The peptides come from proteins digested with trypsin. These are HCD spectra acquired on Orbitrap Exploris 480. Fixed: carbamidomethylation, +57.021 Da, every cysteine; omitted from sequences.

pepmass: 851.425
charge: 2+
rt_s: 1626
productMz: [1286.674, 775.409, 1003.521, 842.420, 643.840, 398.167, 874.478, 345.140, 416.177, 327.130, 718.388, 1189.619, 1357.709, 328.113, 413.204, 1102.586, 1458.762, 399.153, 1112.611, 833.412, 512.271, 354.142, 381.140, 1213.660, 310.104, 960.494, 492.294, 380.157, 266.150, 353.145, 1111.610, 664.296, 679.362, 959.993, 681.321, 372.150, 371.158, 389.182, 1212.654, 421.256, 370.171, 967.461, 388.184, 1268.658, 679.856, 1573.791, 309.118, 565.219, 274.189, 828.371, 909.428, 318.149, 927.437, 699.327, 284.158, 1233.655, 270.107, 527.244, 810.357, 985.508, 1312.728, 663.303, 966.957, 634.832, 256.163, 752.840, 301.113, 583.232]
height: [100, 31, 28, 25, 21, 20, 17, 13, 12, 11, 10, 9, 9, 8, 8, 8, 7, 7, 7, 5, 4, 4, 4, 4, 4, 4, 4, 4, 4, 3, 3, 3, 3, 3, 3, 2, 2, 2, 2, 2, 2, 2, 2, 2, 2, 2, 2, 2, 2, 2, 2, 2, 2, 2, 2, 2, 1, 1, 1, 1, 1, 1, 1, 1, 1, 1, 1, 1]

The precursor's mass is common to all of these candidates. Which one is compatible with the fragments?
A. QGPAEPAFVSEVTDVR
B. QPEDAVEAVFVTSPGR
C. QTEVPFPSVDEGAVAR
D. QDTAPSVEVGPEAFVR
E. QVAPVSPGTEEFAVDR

D fits best.

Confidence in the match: high
Assignments: y2 (274.189), y3 (421.256), y4 (492.294), y6 (718.388), y7 (775.409), y8 (874.478), y9 (1003.521), y10 (1102.586), y11 (1189.619), y12 (1286.674), y12 2+ (643.840), y13 (1357.709), y13 2+ (679.362), y14 (1458.762), y15 (1573.791), b3 (345.140), b4 (416.177), b7 (699.327), b8 (828.371), b9 (927.437), y9-H2O (985.508), y12-H2O (1268.658), y12-H2O 2+ (634.832), b3-H2O (327.130), b3-NH3 (328.113), b4-H2O (398.167), b4-NH3 (399.153), b6-NH3 (583.232), b7-H2O (681.321), b8-H2O (810.357), b9-H2O (909.428), a4 (388.184), p-H2O 2+ (842.420), internal PSV-H2O (266.150), internal PSV (284.158), internal PSVE (413.204), internal PSVEV (512.271)